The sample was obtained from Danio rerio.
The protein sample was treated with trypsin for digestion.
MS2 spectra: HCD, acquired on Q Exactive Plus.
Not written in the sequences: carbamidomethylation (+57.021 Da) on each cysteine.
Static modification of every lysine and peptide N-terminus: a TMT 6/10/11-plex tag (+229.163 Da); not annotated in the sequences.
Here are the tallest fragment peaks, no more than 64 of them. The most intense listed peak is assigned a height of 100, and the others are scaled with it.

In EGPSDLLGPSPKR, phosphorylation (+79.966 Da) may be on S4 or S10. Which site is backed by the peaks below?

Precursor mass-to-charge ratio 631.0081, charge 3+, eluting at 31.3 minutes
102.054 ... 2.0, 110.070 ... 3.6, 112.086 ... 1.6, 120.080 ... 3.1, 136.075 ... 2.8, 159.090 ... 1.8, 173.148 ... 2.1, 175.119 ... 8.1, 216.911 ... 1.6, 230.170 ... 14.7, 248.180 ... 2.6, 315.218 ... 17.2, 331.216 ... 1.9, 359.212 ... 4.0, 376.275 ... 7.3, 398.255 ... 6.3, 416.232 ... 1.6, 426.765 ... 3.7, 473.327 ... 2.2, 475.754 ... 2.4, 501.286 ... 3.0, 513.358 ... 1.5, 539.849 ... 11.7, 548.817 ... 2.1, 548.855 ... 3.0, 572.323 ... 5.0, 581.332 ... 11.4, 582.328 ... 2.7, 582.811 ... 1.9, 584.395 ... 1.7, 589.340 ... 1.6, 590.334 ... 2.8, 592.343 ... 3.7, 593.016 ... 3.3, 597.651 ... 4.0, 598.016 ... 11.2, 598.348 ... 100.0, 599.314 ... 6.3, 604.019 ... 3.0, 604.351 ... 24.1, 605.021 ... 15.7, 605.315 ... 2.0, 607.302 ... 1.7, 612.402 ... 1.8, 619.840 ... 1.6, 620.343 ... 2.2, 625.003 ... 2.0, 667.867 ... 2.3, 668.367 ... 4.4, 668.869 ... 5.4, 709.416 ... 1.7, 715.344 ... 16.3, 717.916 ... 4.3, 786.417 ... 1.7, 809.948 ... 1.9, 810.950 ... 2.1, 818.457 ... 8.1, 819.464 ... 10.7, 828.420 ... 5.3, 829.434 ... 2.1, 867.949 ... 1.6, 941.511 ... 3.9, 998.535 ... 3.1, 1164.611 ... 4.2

The peptide is EGPSDLLGPS[Phospho]PKR; the site is S10. The ions b5 at 715.344, b6 at 828.420 and b7 at 941.511 fit S10 and not S4.

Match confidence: 0.99
Ion assignments: imm(E) = 102.05; imm(R-NH3) = 112.09; y1 = 175.12; intact tag = 230.17; y3++ = 315.22; a1 = 331.22; b1 = 359.21; y5-H3PO4++ = 398.26; b2 = 416.23; y6-H3PO4++ = 426.77; y6++ = 475.75; y8-H3PO4++ = 539.85; precursor-H3PO4+++ = 598.35; y3-NH3 = 612.40; precursor-H2O+++ = 625.00; b5 = 715.34; y12-H3PO4++ = 717.92; b6 = 828.42; b7 = 941.51; b8 = 998.54; b10-H3PO4 = 1164.61